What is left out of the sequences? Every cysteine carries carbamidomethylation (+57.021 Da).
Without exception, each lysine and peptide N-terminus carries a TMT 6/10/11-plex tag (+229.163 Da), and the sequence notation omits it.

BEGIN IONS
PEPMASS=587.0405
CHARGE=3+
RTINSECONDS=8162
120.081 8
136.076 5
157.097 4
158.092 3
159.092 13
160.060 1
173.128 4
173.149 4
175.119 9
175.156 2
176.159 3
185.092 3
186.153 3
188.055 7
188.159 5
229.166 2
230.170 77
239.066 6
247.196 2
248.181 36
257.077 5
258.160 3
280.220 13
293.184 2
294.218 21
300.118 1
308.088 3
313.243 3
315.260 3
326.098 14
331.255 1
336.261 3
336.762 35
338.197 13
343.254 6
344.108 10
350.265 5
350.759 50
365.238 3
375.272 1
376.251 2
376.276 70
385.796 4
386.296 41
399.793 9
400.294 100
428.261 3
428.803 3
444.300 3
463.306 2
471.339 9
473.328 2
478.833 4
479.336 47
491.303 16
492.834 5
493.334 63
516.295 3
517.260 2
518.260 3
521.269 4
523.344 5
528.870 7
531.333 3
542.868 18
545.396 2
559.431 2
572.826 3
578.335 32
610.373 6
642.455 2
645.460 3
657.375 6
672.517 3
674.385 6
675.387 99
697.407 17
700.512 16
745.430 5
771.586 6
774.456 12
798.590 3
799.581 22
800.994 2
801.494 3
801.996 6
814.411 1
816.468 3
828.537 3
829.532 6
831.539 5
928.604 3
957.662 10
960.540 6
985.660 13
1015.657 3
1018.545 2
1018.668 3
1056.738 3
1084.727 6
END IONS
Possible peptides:
* KLVWVPSDK | near certain, 99%
Modifications: only the fixed ones | Formula: C75[13C]12H142N15[15N]3O19 | Theoretical neutral mass: 1758.1012 Da | Backbone bonds with an ion: 8 of 8 | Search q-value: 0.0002 | Protein match: Myosin-9 (MYH9, P35579) | Residues: 30-38 | Observed mass: 1758.100 Da | Residues the ladder does not order: none
Annotation:
mz,ion
376.276,y1+
491.303,y2+
578.335,y3+
675.387,y4+
338.197,y4++
774.456,y5+
960.540,y6+
294.218,b1++
700.512,b2+
350.759,b2++
799.581,b3+
400.294,b3++
985.660,b4+
493.334,b4++
1084.727,b5+
542.868,b5++
657.375,y4-H2O+
559.431,a1+
672.517,a2+
771.586,a3+
957.662,a4+
1056.738,a5+
157.097,internal PS-CO
185.092,internal PS
300.118,internal PSD
159.092,immonium W
230.170,whole tag

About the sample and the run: Sampled organism(s): Homo sapiens. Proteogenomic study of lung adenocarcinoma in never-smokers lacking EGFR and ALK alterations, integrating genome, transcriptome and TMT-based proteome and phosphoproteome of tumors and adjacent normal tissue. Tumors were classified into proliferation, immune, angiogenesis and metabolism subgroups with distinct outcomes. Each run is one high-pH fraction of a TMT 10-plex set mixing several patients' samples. Conditions of this sample: material: lung tissue; clinical group: never-smoker lung adenocarcinoma without EGFR or ALK alteration; extract: tryptic peptides, high-pH reversed-phase fraction, global proteome; fraction: 4. Protein digestion was performed with trypsin. Note that the data were acquired on Q Exactive with HCD fragmentation.